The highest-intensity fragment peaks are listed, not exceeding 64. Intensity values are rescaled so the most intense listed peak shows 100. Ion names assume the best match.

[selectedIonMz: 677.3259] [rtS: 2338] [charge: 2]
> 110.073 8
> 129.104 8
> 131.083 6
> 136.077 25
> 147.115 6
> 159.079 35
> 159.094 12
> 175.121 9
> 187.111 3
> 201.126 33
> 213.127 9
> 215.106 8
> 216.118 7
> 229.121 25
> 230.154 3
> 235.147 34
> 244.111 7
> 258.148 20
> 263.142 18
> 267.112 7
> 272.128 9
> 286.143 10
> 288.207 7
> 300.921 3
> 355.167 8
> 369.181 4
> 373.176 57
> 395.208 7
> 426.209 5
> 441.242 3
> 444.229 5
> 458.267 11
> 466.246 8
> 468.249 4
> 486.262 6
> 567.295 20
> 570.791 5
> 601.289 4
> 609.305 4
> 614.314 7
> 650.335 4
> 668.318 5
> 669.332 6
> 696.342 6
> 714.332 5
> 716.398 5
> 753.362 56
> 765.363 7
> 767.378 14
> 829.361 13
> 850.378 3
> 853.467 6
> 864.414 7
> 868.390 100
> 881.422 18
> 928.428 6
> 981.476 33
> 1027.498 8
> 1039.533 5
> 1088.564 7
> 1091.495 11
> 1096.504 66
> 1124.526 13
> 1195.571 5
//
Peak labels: 175.121 = y1, 395.208 = y3, 466.246 = y4, 567.295 = y5, 696.342 = y6, 753.362 = y7, 868.390 = y8, 981.476 = y9, 1096.504 = y10, 1195.571 = y11, 159.079 = b2, 258.148 = b3, 373.176 = b4, 486.262 = b5, 601.289 = b6, 850.378 = y8-H2O, 355.167 = b4-H2O, 468.249 = b5-H2O, 131.083 = a2, 230.154 = a3, 458.267 = a5, 668.318 = precursor-H2O 2+, 187.111 = internal-VD-CO, 201.126 = internal-DI-CO, 215.106 = internal-VD, 229.121 = internal-DI, 272.128 = internal-GVD, 286.143 = internal-IDG, 136.077 = immonium Y
Best candidate: TGVDIDGETAGYR
Chance of being right: 99%
PTMs: none; Elemental formula: C56H88N16O23; Error: +12.1 ppm; Cleavages seen: 10 of 12; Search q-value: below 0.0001; Order not shown by the fragments: T1-G2, G11-Y12

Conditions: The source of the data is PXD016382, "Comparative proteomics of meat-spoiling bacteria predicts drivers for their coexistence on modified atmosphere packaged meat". Conditions of this sample: material: bacterial cells; medium: meat simulation medium; time: exponential growth phase. Protease for the digest: trypsin. Instrument and fragmentation method: Q Exactive HF-X, HCD.